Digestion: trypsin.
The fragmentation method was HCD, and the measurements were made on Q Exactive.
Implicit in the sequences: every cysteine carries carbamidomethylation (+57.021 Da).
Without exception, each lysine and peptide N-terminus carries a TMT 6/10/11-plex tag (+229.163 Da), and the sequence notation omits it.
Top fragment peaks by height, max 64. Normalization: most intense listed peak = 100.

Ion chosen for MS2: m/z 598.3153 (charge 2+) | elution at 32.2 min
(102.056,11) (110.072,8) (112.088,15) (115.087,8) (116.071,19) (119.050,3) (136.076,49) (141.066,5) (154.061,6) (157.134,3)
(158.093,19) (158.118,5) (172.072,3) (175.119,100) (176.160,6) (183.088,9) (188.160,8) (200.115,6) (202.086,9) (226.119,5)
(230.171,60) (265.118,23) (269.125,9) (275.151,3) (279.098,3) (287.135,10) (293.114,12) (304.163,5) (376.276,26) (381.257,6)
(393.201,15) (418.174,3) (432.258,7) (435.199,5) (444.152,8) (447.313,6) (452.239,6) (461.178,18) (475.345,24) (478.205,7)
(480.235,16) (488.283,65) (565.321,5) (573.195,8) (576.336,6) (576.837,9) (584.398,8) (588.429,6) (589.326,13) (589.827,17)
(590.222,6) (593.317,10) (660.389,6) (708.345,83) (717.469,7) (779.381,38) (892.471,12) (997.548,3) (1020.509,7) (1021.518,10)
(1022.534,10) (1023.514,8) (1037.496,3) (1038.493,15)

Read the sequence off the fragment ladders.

In neutral form, the 2+ precursor at m/z 598.3153 has a mass of 1194.616 Da.

y ions read from the C-terminal end; the starting point is water plus a proton (19.018):
y1 175.119: +156.101 = R
y2 304.163: +129.044 = E
y4 488.283: +184.120 = perhaps A + L/I (order unknown)
What is left from the last y ion to MH+: 707.34 = a gap (residues unknown)

b series (read from the N-terminus; start 1.007, a proton):
b1 393.201: +392.194 = M(+31.99) with the terminal +229.16
b2 480.235: +87.034 = S
b3 593.317: +113.082 = L/I
b4 708.345: +115.028 = D
b5 779.381: +71.036 = A
b6 892.471: +113.090 = L/I
b7 1021.518: +129.047 = E
Last b ion to MH+ minus water: 156.09 = R

The peptide M[Dioxidation]SLDAIER is the match, with a theoretical mass of 1194.612 Da. These steps cannot tell L from I.

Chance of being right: 90%
Annotated peaks: y1 (175.119) | b4 (708.345) | y4 (488.283) | intact tag (230.171) | b5 (779.381) | y1-NH3 (158.093) | b2 (480.235) | imm R-NH3 (112.088) | b1 (393.201) | b6 (892.471) | imm E (102.056) | y2-NH3 (287.135) | b3 (593.317) | b7 (1021.518) | a2 (452.239) | a3 (565.321) | y2 (304.163)